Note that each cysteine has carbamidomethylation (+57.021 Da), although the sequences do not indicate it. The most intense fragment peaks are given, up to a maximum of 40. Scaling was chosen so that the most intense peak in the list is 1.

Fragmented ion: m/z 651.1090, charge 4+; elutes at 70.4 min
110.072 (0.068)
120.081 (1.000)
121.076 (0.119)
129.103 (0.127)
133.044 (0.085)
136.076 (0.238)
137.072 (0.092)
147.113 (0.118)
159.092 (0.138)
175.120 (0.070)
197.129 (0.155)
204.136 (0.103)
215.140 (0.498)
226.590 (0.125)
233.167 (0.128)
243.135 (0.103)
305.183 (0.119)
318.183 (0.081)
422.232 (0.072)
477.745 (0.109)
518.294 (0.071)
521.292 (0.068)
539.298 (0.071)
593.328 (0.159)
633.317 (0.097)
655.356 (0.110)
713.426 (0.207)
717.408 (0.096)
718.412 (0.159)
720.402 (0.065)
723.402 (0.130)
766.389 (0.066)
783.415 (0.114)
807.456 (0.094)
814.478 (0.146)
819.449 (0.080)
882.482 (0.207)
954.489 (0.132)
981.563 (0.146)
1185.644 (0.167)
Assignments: 147.11 (y1) | 204.14 (y2) | 305.18 (y3) | 518.29 (y5) | 655.36 (y6) | 783.42 (y7) | 882.48 (y8) | 1185.64 (y11) | 593.33 (y11²⁺) | 723.40 (y13²⁺) | 243.14 (b2) | 129.10 (y1-H2O) | 766.39 (y7-NH3) | 807.46 (b8-H2O) | 954.49 (b9-H2O) | 477.75 (b9-H2O²⁺) | 215.14 (a2) | 318.18 (internal FLG) | 110.07 (imm. H) | 120.08 (imm. F)
Assignment: ELANGRLAM[+15.9949]LAFLGFVVQHNVTGK, probability 90%
PTMs: oxidation on M9
Formula: C117H189N33O32S
Matched intensity: 60%
Bond coverage: 10 of 23
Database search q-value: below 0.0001
Measured neutral mass: 2600.407 Da
Order not shown by the fragments: E1-L2, A3-A11, F12-L13, G14-V16, N20-V21

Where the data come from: Organism(s): Arabidopsis thaliana. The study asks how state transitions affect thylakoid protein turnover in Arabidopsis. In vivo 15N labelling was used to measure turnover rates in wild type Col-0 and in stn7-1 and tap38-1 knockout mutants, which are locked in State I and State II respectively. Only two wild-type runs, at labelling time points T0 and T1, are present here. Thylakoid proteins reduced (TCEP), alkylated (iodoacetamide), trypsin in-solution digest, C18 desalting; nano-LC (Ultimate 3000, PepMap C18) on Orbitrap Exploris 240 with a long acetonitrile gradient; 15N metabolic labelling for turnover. Sample details: strain: Col-0; genotype: wild type; treatment: 15N metabolic labelling. Proteolysis was carried out with trypsin. MS/MS on Orbitrap Exploris 240, fragmentation by HCD.